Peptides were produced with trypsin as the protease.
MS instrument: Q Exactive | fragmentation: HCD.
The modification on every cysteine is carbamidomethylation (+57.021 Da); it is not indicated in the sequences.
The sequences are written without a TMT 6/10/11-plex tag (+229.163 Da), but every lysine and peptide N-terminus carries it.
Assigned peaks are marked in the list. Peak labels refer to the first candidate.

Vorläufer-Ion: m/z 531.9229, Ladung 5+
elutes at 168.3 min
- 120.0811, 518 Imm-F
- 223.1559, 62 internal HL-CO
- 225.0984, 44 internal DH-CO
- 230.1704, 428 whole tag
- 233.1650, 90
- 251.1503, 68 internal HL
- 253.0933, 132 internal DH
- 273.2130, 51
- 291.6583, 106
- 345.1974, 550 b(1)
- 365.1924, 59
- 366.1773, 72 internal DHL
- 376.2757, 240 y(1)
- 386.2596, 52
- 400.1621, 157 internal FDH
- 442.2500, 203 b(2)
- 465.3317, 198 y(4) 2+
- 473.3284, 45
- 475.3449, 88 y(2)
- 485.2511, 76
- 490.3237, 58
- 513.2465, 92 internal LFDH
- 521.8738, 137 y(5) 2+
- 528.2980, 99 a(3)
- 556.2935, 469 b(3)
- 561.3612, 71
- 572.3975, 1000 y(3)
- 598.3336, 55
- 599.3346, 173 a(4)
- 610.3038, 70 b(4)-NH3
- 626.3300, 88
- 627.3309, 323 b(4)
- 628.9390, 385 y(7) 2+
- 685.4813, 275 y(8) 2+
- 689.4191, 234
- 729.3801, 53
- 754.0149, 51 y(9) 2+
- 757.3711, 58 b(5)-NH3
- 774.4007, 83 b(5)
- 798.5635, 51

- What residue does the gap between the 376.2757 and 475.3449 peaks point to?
  The interval measures 99.0692 and matches valine (V), residue mass 99.0684.

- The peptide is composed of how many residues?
  The peptide has 17 residues.

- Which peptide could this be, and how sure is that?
  DPNAFLFDHLLTLKPVK
Posterior probability: 0.99
Next best: nothing close

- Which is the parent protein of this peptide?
  Eukaryotic translation initiation factor 3 subunit M (EIF3M, Q7L2H7), residues 214 to 230.

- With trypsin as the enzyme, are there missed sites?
  No, none.

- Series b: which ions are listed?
  b1, b2, b3, b4 and b5.

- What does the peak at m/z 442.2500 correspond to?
  m/z 442.2500 is b(2): the first 2 residues (DP), charge 1+.